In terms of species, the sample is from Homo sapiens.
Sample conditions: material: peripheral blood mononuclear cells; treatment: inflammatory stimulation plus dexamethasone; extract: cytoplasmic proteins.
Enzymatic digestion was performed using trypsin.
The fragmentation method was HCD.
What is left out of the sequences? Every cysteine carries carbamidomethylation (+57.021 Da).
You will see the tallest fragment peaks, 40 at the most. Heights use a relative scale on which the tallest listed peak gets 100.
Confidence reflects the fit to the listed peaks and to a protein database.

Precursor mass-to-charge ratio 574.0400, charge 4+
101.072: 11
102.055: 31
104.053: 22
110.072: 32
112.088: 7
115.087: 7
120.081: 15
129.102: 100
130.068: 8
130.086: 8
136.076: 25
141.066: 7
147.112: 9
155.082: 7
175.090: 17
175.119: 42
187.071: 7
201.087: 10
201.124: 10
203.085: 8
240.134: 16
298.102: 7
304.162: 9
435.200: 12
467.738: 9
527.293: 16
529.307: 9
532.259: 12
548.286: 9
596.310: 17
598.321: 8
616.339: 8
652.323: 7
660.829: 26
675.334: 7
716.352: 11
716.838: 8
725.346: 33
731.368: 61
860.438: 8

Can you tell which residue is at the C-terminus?
R, that is, arginine.

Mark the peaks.
175.119 [y1], 467.738 [y8++], 532.259 [y9++], 596.310 [y10++], 660.829 [y11++], 725.346 [y12++], 529.307 [b5], 616.339 [b6], 731.368 [b7], 652.323 [y11-NH3++], 716.352 [y12-H2O++], 716.838 [y12-NH3++], 598.321 [b6-H2O], 102.055 [imm(E)], 112.088 [imm(R-NH3)]

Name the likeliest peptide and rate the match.
RLASTSDIEEKENRDSSSLR (high, 99%)

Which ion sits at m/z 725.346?
m/z 725.346 represents y12++, namely the last 12 residues (EEKENRDSSSLR), charge 2+.